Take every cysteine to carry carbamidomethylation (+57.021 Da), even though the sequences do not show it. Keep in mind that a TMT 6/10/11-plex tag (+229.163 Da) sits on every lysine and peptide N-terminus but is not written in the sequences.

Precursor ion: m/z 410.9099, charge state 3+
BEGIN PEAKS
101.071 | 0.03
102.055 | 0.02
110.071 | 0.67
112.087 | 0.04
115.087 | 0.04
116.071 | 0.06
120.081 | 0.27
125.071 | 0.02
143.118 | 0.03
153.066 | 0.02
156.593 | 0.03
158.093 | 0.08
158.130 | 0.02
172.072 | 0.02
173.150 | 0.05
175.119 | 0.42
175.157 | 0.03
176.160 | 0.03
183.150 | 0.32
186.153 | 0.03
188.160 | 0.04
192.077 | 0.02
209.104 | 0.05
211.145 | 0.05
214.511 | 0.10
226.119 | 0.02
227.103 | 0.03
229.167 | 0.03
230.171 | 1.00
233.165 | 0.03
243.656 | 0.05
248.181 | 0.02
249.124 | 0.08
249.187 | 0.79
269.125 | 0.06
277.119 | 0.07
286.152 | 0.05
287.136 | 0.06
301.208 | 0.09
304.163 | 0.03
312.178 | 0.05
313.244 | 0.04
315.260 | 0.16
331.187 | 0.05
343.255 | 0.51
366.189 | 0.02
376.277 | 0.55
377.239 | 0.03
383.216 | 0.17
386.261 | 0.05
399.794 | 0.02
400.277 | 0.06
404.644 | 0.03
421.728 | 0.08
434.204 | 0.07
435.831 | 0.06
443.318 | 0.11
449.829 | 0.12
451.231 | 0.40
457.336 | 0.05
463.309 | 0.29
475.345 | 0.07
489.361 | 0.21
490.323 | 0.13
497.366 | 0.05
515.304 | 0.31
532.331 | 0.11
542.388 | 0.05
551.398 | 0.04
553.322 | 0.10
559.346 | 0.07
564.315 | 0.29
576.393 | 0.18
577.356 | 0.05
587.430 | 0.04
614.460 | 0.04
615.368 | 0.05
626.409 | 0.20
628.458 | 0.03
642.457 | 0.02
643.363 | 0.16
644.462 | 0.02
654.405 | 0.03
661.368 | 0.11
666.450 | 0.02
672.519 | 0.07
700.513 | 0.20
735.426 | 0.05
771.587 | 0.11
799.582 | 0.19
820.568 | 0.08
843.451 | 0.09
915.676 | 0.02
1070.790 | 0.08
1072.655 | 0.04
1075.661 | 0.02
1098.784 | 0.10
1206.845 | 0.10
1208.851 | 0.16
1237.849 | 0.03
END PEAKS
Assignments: 175.119 y1 +R, 312.178 y2 +H, 156.593 y2^2+, 383.216 y3 +A, 553.322 y5 +GL, 343.255 b1 +L, 490.323 b2 +F, 577.356 b3 +S, 735.426 b5 +TG, 158.093 y1-NH3, 366.189 y3-NH3, 559.346 b3-H2O, 315.260 a1, 110.071 immonium H, 112.087 immonium R-NH3, 120.081 immonium F, 230.171 cleaved tag
Assignment: LFSTGLAHR
Posterior probability: 0.99
PTMs: only the fixed ones
Elemental formula: C53[13C]4H92N15[15N]O14
Calculated monoisotopic mass: 1229.7083 Da
Cleavages seen: 8 of 8

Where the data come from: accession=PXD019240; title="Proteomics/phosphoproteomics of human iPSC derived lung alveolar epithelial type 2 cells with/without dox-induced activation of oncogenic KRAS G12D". The specimen is from Homo sapiens. Sample conditions: strain: iPSC line with NKX2-1 GFP and SFTPC tdTomato reporters; material: iPSC-derived alveolar epithelial type 2 cells; genotype: doxycycline-inducible KRAS G12D in AAVS1; extract: whole proteome; tmt mix: doxycycline vs vehicle. Digestion enzyme: trypsin. The peptides were measured on Q Exactive HF-X. Charge deconvolution was applied to those fragments whose charge was readable.